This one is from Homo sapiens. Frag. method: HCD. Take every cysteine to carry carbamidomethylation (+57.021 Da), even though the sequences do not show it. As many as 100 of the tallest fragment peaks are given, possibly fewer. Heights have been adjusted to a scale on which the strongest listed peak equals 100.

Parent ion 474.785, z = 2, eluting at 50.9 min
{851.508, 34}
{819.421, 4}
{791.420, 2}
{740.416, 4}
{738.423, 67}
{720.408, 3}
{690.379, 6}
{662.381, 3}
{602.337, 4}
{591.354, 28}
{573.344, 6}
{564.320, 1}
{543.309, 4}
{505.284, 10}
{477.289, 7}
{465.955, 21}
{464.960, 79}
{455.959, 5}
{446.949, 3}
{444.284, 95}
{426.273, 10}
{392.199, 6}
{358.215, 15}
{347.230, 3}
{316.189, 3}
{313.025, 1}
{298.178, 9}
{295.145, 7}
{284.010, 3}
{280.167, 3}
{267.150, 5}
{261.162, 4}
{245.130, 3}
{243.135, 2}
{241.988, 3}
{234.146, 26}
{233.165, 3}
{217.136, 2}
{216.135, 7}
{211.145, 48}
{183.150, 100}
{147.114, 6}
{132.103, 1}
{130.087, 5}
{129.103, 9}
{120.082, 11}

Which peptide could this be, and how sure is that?
1) PLFFPLSK - 99%

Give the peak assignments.
120.082 = immonium F; 129.103 = y1-H2O; 130.087 = y1-NH3; 147.114 = y1; 183.150 = a2; 211.145 = b2; 216.135 = y2-H2O; 217.136 = internal-FP-CO; 233.165 = internal-LF-CO; 234.146 = y2; 245.130 = internal-FP; 261.162 = internal-LF; 267.150 = internal-FF-CO; 280.167 = internal-PLS-H2O; 295.145 = internal-FF; 298.178 = internal-PLS; 347.230 = y3; 358.215 = b3; 392.199 = internal-FFP; 426.273 = y4-H2O; 444.284 = y4; 477.289 = a4; 505.284 = b4; 573.344 = y5-H2O; 591.354 = y5; 602.337 = b5; 720.408 = y6-H2O; 738.423 = y6; 851.508 = y7

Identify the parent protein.
TNF receptor-associated factor 1 (TRAF1, Q13077), residues 385 to 392.

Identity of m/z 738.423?
Assignment for m/z 738.423: y6, i.e. the last 6 residues (FFPLSK), charge 1+.

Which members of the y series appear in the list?
y1, y2, y3, y4, y5, y6 and y7.

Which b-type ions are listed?
b2, b3, b4 and b5.